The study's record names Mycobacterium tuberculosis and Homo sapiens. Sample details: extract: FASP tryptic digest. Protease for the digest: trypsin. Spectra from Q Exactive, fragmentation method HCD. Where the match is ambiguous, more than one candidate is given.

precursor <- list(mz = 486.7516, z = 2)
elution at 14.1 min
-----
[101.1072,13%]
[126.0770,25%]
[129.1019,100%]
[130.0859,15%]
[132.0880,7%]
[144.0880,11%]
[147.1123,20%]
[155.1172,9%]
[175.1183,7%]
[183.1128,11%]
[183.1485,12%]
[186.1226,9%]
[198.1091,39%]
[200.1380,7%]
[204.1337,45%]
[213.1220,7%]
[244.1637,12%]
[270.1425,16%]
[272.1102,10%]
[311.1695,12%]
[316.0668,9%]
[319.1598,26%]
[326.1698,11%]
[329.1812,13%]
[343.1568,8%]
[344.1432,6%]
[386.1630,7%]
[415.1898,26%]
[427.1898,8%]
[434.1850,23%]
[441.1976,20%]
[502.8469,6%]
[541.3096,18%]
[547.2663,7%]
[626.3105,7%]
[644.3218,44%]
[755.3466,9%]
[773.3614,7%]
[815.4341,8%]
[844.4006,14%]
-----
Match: KAEPIDDGK (0.99)
Mods: none | Molecular formula: C41H69N11O16 | Calculated monoisotopic mass: 971.4924 Da | Error: -3.8 ppm | Bond coverage: 8 of 8 | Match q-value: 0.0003
Peak annotations:
101.1072,a1
129.1019,y1-H2O
130.0859,y1-NH3
147.1123,y1
183.1128,b2-NH3
186.1226,y2-H2O
200.1380,b2
204.1337,y2
311.1695,b3-H2O
319.1598,y3
326.1698,int(PID)
329.1812,b3
344.1432,int(IDD)
434.1850,y4
441.1976,int(PIDD)
547.2663,y5
626.3105,y6-H2O
644.3218,y6
755.3466,y7-H2O
773.3614,y7
844.4006,y8